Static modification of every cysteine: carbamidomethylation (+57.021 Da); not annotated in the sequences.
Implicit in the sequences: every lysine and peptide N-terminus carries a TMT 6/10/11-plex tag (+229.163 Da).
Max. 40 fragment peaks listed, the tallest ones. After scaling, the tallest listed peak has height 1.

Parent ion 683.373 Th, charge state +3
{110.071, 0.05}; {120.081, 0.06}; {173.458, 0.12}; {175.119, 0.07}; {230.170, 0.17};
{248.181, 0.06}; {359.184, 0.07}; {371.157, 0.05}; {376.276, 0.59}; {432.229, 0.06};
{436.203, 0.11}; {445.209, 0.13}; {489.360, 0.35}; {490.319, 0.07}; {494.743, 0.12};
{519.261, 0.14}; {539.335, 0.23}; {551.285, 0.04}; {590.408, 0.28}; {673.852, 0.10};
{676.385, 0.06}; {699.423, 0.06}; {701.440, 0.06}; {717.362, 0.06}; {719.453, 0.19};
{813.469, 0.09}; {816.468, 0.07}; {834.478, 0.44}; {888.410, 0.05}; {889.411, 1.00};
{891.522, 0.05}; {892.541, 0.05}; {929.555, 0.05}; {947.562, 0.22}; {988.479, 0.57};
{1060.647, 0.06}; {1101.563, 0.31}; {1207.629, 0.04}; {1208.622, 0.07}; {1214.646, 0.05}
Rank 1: SDSPTGDVLLDETLK
Estimated confidence: 90%
Formula: C83[13C]8H152N18[15N]2O32 | Monoisotopic mass: 2047.1091 Da | Bond coverage: 11 of 14 | Source protein: Golgi phosphoprotein 3-like (GOLPH3L, Q9H4A5) | Taxon: Homo sapiens | Neutral mass: 2047.097 Da
Explained peaks: 230.17 is tag ion | 371.16 is int. PTGD | 376.28 is y1 | 432.23 is b2 | 489.36 is y2 | 519.26 is b3 | 590.41 is y3 | 701.44 is y4-H2O | 717.36 is b5 | 719.45 is y4 | 816.47 is y5-H2O | 834.48 is y5 | 889.41 is b7 | 929.56 is y6-H2O | 947.56 is y6 | 988.48 is b8 | 1060.65 is y7 | 1101.56 is b9 | 1214.65 is b10

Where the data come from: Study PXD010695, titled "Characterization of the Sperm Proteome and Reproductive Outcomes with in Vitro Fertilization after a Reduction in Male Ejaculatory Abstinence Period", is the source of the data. The sample was obtained from Homo sapiens. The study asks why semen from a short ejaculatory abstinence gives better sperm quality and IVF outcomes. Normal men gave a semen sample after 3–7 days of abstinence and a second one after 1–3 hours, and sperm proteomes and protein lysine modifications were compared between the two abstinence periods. The sample: material: sperm from semen; clinical group: normal. Proteins were cut into peptides with trypsin. Fragmentation was carried out by HCD, with Orbitrap Fusion as the instrument.